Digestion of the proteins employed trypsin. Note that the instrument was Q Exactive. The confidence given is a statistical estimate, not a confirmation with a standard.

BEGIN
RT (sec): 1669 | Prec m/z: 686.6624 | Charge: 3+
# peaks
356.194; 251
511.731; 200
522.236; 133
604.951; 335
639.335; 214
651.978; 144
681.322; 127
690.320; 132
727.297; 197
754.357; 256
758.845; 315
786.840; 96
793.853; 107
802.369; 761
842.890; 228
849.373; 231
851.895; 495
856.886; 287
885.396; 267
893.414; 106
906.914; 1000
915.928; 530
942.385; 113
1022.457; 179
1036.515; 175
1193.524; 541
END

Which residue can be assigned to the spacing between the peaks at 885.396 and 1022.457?
With a residue mass of 137.059, histidine (H) matches the gap of 137.061.

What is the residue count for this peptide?
Residues: 18.

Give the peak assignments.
{"y(5)": 639.335, "y(6)": 754.357, "y(7)": 885.396, "y(8)": 1022.457, "y(8)(2+)": 511.731, "y(10)": 1193.524, "y(12)(2+)": 690.320, "y(13)(2+)": 758.845, "y(14)(2+)": 802.369, "y(15)(2+)": 851.895, "y(16)(2+)": 915.928, "b(3)": 356.194, "b(10)": 1036.515, "b(15)(2+)": 849.373, "y(12)-H2O(2+)": 681.322, "y(14)-NH3(2+)": 793.853, "y(15)-H2O(2+)": 842.890, "y(16)-H2O(2+)": 906.914}

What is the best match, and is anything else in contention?
NIQVSHSVGNHMDYDTLK (high)

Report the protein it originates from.
Putative ion channel POLLUX-like 1 (At5g02940, Q8VZM7), residues 604 to 621 (shared; other genes: 3).

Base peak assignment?
It is y(16)-H2O(2+) at m/z 906.914: the last 16 residues (QVSHSVGNHMDYDTLK), charge 2+ after loss of water.

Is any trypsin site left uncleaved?
Missed cleavages: none.